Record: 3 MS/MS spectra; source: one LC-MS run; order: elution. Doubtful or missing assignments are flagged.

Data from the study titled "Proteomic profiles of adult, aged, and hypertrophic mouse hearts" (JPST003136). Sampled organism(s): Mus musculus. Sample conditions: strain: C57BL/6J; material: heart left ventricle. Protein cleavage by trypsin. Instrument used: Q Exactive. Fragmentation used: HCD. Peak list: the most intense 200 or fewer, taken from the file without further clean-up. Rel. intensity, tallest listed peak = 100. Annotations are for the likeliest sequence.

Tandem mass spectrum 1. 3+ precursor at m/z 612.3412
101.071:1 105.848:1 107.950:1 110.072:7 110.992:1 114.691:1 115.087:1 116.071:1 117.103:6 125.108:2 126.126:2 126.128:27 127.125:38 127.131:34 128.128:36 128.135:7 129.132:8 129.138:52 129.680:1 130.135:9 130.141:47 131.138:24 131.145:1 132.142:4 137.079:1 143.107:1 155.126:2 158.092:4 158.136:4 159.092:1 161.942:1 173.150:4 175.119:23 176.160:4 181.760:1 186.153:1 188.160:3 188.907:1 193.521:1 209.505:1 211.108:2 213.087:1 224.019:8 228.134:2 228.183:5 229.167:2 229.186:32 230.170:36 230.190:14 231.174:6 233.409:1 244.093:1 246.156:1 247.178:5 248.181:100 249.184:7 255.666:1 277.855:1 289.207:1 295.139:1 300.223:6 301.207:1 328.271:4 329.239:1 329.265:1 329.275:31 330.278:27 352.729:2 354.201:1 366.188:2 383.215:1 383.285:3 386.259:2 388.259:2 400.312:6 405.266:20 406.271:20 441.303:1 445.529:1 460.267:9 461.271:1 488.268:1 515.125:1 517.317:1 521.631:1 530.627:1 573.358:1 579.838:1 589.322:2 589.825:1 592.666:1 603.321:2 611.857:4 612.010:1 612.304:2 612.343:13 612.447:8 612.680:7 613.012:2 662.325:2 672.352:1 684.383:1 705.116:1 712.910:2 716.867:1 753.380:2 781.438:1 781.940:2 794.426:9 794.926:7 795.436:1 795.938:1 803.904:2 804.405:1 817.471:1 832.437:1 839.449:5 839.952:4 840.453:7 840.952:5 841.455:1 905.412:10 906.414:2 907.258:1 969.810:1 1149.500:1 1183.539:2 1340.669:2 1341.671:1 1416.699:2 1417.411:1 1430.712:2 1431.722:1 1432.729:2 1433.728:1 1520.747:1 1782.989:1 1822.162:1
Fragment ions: no assignments
Leading candidate: no peptide assigned
Measured neutral mass: 1834.002 Da

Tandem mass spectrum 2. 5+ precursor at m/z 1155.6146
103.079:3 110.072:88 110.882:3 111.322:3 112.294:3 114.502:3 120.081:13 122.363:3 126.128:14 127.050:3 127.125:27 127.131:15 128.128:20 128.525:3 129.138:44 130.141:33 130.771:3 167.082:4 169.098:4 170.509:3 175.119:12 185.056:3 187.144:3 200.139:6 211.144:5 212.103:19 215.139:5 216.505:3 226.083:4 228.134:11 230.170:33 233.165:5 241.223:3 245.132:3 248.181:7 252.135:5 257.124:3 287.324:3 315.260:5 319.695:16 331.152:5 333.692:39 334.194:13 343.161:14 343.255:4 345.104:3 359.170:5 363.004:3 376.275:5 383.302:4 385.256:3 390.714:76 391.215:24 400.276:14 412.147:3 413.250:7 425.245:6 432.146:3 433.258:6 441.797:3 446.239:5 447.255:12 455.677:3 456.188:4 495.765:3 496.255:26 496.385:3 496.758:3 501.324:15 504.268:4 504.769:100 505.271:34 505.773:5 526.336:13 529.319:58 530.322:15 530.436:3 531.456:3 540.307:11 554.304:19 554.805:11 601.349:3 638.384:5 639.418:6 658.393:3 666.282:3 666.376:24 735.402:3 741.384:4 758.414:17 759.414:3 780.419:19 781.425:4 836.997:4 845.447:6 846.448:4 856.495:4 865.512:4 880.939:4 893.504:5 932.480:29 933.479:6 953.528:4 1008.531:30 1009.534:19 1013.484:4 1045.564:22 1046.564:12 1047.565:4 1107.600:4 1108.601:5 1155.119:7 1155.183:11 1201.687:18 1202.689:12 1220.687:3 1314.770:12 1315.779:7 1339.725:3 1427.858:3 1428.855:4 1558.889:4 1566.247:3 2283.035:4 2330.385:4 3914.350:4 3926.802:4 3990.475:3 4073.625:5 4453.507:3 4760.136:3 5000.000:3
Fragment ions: no assignments
Leading candidate: no confident match
Measured neutral mass: 5773.037 Da

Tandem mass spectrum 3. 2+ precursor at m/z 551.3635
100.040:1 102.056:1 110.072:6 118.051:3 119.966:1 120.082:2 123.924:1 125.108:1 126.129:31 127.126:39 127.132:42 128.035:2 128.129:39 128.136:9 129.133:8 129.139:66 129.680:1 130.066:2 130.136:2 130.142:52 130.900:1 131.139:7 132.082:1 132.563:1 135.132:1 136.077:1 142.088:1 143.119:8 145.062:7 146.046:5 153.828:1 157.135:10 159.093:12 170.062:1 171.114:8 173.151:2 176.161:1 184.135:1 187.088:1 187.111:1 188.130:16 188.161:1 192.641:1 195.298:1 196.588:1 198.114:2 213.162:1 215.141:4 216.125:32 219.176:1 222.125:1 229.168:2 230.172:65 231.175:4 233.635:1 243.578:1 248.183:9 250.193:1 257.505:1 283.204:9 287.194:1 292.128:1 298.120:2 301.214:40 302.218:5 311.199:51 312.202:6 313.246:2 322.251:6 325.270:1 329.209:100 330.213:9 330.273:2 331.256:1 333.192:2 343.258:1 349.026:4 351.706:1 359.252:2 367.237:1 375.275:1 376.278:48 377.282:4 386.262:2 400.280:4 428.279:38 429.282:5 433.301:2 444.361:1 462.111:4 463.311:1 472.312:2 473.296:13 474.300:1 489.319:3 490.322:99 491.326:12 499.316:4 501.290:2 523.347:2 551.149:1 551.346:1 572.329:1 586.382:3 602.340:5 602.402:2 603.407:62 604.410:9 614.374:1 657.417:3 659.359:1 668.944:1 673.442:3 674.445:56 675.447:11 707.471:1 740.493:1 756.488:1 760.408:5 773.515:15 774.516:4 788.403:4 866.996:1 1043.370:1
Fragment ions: no assignments
Leading candidate: not identified
Measured neutral mass: 1100.712 Da